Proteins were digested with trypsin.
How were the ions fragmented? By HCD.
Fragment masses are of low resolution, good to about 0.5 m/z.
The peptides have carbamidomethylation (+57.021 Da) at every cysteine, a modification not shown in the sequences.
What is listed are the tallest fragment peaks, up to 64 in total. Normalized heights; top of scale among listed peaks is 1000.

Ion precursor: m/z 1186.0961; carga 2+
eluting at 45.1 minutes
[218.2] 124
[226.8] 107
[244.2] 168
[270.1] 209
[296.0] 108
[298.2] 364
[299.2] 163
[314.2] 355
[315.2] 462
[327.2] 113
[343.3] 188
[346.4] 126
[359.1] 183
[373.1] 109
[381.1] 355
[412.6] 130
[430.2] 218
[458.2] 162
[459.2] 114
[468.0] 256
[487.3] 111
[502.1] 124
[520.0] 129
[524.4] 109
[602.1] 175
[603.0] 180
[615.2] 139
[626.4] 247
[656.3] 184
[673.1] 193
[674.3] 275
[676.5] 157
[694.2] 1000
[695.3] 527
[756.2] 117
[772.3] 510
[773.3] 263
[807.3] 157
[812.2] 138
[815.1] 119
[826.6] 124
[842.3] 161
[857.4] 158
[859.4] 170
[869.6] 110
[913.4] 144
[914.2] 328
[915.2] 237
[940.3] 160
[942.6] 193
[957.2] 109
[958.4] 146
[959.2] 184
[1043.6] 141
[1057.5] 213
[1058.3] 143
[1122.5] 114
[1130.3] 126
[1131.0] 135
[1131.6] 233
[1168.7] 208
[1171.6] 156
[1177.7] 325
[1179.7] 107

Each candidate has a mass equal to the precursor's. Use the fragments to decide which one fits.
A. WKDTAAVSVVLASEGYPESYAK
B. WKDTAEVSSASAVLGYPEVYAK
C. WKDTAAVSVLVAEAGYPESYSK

It's A: WKDTAAVSVVLASEGYPESYAK. Matched b and y ion counts: 16 for A, 6 for B and 8 for C.

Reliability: 99%
Fragment ions: 218.2 -> y2, 298.2 -> b2-17, 315.2 -> b2, 381.1 -> y3, 430.2 -> b3, 468.0 -> y4, 602.1 -> b5, 673.1 -> b6, 694.2 -> y6, 695.3 -> y6 isotope, 772.3 -> b7, 773.3 -> b7 isotope, 842.3 -> b8-17, 857.4 -> y7, 859.4 -> b8, 914.2 -> y8, 915.2 -> y8 isotope, 940.3 -> b9-18, 958.4 -> b9, 1057.5 -> b10, 1058.3 -> b10 isotope, 1130.3 -> y10